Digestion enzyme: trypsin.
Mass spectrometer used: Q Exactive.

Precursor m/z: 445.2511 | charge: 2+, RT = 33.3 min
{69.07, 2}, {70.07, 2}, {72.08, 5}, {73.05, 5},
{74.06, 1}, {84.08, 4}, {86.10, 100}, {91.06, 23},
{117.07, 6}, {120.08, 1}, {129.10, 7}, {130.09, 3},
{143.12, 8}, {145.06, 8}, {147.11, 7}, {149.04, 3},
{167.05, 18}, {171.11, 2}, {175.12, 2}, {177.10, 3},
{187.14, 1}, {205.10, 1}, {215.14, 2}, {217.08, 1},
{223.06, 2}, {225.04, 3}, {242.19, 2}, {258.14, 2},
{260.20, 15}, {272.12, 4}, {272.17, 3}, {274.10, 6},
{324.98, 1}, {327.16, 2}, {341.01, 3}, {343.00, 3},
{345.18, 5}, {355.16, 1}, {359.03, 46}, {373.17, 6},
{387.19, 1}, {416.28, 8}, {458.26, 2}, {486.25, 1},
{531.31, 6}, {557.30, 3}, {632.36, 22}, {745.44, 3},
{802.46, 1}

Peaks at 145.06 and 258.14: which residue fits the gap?
Gap: 113.08 | Match: leucine or isoleucine (L/I) | Residue mass: 113.08

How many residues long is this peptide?
Number of residues: 9.

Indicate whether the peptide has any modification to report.
Negative.

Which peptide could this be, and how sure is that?
SGITDGVLK
Probability: 0.99

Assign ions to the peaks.
mz,ion
72.08,imm(V)
74.06,imm(T)
84.08,imm(K-NH3)
86.10,imm(L/I)
117.07,a2
129.10,y1-H2O
130.09,y1-NH3
143.12,internal-GI-CO
145.06,b2
147.11,y1
171.11,internal-GI
187.14,internal-IT-CO
215.14,internal-IT
217.08,internal-TD
242.19,y2-H2O
258.14,b3
260.20,y2
272.12,internal-DGV
274.10,internal-TDG
373.17,internal-TDGV
387.19,internal-GITD
416.28,y4
531.31,y5
632.36,y6
745.44,y7
802.46,y8

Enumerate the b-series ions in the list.
b2 and b3.

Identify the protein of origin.
Peptidyl-prolyl cis-trans isomerase (fkpA, A0A0K2GB55), residues 60 to 68.